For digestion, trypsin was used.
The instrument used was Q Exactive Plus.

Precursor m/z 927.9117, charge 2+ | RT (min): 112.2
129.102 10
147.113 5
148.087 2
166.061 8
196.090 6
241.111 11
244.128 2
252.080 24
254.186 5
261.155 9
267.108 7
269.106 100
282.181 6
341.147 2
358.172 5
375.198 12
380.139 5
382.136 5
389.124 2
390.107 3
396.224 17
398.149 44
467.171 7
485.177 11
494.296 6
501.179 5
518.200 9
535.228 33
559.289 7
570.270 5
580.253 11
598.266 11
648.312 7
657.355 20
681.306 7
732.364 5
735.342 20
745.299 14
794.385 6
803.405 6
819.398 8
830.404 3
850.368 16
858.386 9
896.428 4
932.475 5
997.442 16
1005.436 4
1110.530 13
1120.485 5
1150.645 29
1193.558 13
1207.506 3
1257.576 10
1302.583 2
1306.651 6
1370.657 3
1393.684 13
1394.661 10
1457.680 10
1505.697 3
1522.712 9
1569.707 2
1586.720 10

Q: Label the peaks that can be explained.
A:
147.113	y1 +K
261.155	y2 +N
375.198	y3 +N
535.228	y4 +C(cam)
648.312	y5 +I
735.342	y6 +S
850.368	y7 +D
997.442	y8 +F
1110.530	y9 +L
1257.576	y10 +M(ox)
1370.657	y11 +L
1457.680	y12 +S
1586.720	y13 +E
269.106	b2 +MH
398.149	b3 +E
485.177	b4 +S
598.266	b5 +L
745.299	b6 +M(ox)
858.386	b7 +L
1005.436	b8 +F
1120.485	b9 +D
1207.506	b10 +S
129.102	y1-H2O
244.128	y2-NH3
358.172	y3-NH3
518.200	y4-NH3
1193.558	y10-CH4SO
1306.651	y11-CH4SO
1393.684	y12-CH4SO
1522.712	y13-CH4SO
1569.707	y13-NH3
380.139	b3-H2O
467.171	b4-H2O
580.253	b5-H2O
794.385	b7-CH4SO
1302.583	b11-H2O
241.111	a2
570.270	a5
267.108	int HE
389.124	int C(cam)NN

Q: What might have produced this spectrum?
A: MHESLM(ox)LFDSIC(cam)NNK
Confidence: 99%
Alternatives: none close